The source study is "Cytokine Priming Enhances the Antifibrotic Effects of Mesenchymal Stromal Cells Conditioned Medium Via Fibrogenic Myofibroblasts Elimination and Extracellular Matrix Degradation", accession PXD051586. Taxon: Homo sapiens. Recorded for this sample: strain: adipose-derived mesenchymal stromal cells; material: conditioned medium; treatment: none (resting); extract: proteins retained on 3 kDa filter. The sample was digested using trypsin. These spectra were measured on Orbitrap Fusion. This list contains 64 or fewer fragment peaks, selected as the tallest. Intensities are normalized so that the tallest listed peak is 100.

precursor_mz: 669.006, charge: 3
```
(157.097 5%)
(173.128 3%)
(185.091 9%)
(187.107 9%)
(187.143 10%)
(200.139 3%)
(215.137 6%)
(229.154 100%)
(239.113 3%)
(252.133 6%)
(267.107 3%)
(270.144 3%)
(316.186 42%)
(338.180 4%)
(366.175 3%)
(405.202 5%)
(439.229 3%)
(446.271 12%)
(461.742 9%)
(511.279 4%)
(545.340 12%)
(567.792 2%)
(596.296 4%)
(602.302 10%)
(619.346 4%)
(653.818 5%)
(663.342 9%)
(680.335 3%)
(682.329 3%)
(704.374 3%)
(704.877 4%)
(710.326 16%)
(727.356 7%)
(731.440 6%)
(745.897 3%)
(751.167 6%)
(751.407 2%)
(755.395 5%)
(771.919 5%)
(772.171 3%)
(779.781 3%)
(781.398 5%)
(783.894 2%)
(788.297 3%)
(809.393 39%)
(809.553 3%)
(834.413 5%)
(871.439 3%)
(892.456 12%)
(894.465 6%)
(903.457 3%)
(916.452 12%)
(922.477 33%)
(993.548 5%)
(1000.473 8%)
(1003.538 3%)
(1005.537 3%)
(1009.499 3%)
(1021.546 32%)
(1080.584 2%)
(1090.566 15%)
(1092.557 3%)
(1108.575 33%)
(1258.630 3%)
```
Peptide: SLHTLFGDELC[Carboxymethyl]K[Carboxymethyl]VASLR
P(correct): 75%
Precursor neutral mass: 2003.996 Da
Annotation:
```
(157.097 5%) ?
(173.128 3%) a2
(185.091 9%) ?
(187.107 9%) ?
(187.143 10%) ?
(200.139 3%) ?
(215.137 6%) ?
(229.154 100%) ?
(239.113 3%) ?
(252.133 6%) ?
(267.107 3%) ?
(270.144 3%) ?
(316.186 42%) ?
(338.180 4%) b3
(366.175 3%) ?
(405.202 5%) ?
(439.229 3%) b4
(446.271 12%) y4
(461.742 9%) ?
(511.279 4%) ?
(545.340 12%) y5
(567.792 2%) y9(2+)
(596.296 4%) ?
(602.302 10%) y15(3+)
(619.346 4%) ?
(653.818 5%) y11(2+)
(663.342 9%) ?
(680.335 3%) ?
(682.329 3%) ?
(704.374 3%) ?
(704.877 4%) ?
(710.326 16%) ?
(727.356 7%) y12(2+)
(731.440 6%) y6
(745.897 3%) ?
(751.167 6%) ?
(751.407 2%) ?
(755.395 5%) ?
(771.919 5%) ?
(772.171 3%) ?
(779.781 3%) ?
(781.398 5%) ?
(783.894 2%) y13(2+)
(788.297 3%) ?
(809.393 39%) ?
(809.553 3%) ?
(834.413 5%) y14(2+)
(871.439 3%) ?
(892.456 12%) y7
(894.465 6%) ?
(903.457 3%) ?
(916.452 12%) ?
(922.477 33%) ?
(993.548 5%) ?
(1000.473 8%) b9
(1003.538 3%) ?
(1005.537 3%) y8
(1009.499 3%) ?
(1021.546 32%) ?
(1080.584 2%) ?
(1090.566 15%) ?
(1092.557 3%) ?
(1108.575 33%) ?
(1258.630 3%) ?
```